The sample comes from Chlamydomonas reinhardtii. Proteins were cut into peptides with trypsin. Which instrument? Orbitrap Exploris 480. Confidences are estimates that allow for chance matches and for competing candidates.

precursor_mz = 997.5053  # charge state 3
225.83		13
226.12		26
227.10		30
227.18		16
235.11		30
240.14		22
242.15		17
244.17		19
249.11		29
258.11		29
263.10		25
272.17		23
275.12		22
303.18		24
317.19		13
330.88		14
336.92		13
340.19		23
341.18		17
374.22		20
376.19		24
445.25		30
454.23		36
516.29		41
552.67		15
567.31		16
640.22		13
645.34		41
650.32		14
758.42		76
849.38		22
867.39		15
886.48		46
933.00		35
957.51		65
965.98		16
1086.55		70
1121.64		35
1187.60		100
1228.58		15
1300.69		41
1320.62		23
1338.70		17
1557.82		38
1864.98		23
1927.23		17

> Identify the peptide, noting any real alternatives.
DFLQESFPQLDIGSLLTEAQLEAAAGAR
Probability correct: 0.99

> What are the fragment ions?
- 226.12: int. PQ
- 227.18: int. LL
- 235.11: a2
- 242.15: int. LQ
- 258.11: int. QE
- 263.10: b2
- 303.18: y3
- 374.22: y4
- 376.19: b3
- 445.25: y5
- 454.23: int. PQLD
- 516.29: y6
- 567.31: int. PQLDI
- 645.34: y7
- 758.42: y8
- 849.38: b7-18
- 867.39: b7
- 886.48: y9
- 957.51: y10
- 1086.55: y11
- 1187.60: y12
- 1300.69: y13
- 1320.62: b11
- 1557.82: y16

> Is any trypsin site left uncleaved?
None.

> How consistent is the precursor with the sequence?
m/z calculated: 997.5084. Resulting error: -3.1 ppm.